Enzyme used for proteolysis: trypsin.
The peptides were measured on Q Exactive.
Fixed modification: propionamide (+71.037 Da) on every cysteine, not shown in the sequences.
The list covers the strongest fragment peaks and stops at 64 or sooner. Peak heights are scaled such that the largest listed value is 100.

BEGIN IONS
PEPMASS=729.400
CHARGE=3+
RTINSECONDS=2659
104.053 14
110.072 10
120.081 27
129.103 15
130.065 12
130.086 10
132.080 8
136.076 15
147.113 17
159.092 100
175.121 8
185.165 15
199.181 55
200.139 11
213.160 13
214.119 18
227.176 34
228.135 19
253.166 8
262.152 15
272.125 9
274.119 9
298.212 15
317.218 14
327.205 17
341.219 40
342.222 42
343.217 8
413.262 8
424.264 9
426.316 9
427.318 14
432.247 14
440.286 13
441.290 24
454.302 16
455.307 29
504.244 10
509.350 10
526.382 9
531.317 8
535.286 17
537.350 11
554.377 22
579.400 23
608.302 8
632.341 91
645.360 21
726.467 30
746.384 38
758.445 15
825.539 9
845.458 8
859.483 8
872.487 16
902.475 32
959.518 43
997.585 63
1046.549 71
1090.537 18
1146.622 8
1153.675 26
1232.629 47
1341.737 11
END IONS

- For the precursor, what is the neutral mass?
  It is 2185.178 Da, since (m/z − 1.00728) × 3 gives that value.

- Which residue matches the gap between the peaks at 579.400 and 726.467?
  The residue matching the gap of 147.067 is phenylalanine (F), residue mass 147.068.

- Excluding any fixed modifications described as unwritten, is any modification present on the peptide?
  Nope.

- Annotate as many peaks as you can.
  147.113 [y1 +K]; 535.286 [y5]; 632.341 [y6 +P]; 746.384 [y7 +N]; 845.458 [y8 +V]; 902.475 [y9 +G]; 1090.537 [y11 +GM]; 579.400 [b5]; 726.467 [b6 +F]; 825.539 [b7 +V]; 997.585 [b9 +GD]; 1153.675 [b11 +VG]; 1341.737 [b13 +MG]; 129.103 [y1-H2O]; 130.086 [y1-NH3]; 253.166 [b2-NH3]; 175.121 [b3-H2O 2+]; 272.125 [internal VGD]; 104.053 [immonium M]; 120.081 [immonium F]; 136.076 [immonium Y]

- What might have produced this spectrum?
  IRPLVFVGDVGMGVNPPAGYK
Confidence in the match: 99%

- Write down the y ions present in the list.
  y1, y5, y6, y7, y8, y9 and y11.

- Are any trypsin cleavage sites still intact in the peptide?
  It has none.

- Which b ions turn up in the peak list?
  b5, b6, b7, b9, b11 and b13.